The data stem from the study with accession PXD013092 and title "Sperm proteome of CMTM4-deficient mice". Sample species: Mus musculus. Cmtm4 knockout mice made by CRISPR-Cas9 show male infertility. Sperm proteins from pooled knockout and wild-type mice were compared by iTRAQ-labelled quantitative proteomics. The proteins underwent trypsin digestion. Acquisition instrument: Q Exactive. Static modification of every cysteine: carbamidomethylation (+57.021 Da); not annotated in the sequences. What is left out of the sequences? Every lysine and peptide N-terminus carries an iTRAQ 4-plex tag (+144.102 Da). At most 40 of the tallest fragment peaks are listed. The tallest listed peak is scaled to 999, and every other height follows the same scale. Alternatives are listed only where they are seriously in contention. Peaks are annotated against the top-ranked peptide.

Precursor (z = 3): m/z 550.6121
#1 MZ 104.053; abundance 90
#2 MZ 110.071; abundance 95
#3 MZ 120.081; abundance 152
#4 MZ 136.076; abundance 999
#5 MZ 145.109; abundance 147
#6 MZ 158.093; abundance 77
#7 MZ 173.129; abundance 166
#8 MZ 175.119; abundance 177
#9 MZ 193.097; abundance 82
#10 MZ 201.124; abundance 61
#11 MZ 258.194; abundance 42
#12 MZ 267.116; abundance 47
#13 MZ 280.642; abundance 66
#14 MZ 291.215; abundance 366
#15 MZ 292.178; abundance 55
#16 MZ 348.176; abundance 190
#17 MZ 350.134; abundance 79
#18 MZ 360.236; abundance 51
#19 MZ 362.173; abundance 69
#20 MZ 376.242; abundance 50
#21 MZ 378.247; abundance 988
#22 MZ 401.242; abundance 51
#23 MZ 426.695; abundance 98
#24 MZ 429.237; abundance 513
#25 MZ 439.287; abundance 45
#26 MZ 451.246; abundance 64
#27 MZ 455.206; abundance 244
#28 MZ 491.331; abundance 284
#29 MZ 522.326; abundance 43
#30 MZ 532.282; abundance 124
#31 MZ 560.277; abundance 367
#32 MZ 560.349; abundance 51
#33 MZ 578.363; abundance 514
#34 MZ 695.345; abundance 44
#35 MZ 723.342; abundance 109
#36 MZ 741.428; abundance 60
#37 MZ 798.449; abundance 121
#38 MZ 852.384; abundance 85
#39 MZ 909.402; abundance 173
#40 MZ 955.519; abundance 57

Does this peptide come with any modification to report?
The answer is no.

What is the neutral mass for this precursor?
With 1.00728 as the proton mass, (m/z − 1.00728) × 3 = 1648.814 Da.

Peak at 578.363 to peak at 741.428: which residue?
A residue mass of 163.063, that of tyrosine (Y), matches the observed gap of 163.065.

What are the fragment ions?
y1 at 291.215; y2 at 378.247; y3 at 491.331; y4 at 578.363; y5 at 741.428; y6 at 798.449; b1 at 292.178; b2 at 429.237; b3 at 560.277; b3++ at 280.642; b4 at 723.342; b4++ at 362.173; b5 at 852.384; b5++ at 426.695; b6 at 909.402; b6++ at 455.206; y2-H2O at 360.236; y4-H2O at 560.349; a2 at 401.242; a3 at 532.282; a4 at 695.345; int(SL-CO) at 173.129; int(SL) at 201.124; int(YEG) at 350.134; immonium M at 104.053; immonium H at 110.071; immonium F at 120.081; immonium Y at 136.076; intact tag at 145.109

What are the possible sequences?
FHMYEGYSLSK
Confidence: near certain, 99%

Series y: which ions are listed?
y1, y2, y3, y4, y5 and y6.

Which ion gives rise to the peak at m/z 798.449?
Ion: y6. m/z: 798.449. Corresponds to the last 6 residues (GYSLSK), charge 1+.

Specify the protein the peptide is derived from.
Purine nucleoside phosphorylase (Pnp, P23492), residues 85 to 95; the same sequence is also encoded elsewhere (other genes: 1).